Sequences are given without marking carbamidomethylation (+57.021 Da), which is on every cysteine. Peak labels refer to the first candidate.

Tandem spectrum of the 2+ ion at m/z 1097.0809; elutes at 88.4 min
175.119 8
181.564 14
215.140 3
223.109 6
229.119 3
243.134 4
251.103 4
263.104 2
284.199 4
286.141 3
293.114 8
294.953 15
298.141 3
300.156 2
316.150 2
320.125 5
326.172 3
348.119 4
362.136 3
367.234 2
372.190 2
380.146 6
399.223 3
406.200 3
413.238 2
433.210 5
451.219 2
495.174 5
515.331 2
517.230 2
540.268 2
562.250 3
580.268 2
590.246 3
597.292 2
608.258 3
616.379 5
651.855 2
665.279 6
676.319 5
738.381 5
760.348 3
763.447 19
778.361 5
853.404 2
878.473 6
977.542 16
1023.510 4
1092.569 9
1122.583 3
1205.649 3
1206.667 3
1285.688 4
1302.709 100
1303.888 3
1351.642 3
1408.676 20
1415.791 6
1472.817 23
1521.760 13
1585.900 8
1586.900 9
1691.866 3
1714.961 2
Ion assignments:
y_1 +R 175.119
y_3 +K(+42.01)K(+42.01) 515.331
y_4 +T 616.379
y_5 +F 763.447
y_6 +D 878.473
y_7 +V 977.542
y_8 +D 1092.569
y_9 +L 1205.649
y_10 +P 1302.709
y_10^2 651.855
y_11 +L 1415.791
y_12 +G 1472.817
y_13 +L 1585.900
b_2 +LD 229.119
b_3 +S 316.150
b_5 +YE 608.258
b_7 +LG 778.361
y_10-NH3 1285.688
b_3-H2O 298.141
b_5-H2O 590.246
b_7-H2O 760.348
internal EL-CO 215.140
internal SY-CO 223.109
internal EL 243.134
internal SY 251.103
internal DF 263.104
internal LGL 284.199
internal YE 293.114
internal ELG 300.156
internal PLD 326.172
internal SYE-H2O 362.136
internal SYE 380.146
internal YEL 406.200
internal ELGL 413.238
internal DSYE 495.174
internal PLDVD 540.268
y_13+i 1586.900
Proposed peptide: LDSYELGLPLDVDFTK(+42.01)K(+42.01)R 0.90
Chemical formula: C100H157N23O32 | Calculated mass: 2192.1365 Da | Error: +4.9 ppm | Bond coverage: 14 of 17 | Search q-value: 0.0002 | From protein: Nucleolar complex protein 14 (NOP14, Q99207) | Observed mass: 2192.147 Da | Residues whose order the peaks leave open: L1-D2, Y4-E5

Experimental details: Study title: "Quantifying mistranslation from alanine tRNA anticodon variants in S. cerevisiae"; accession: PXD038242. organism=Saccharomyces cerevisiae. The sample: material: cells; medium: medium lacking leucine and uracil. The enzyme used for digestion was trypsin. Instrument: Orbitrap Eclipse; fragmentation: HCD.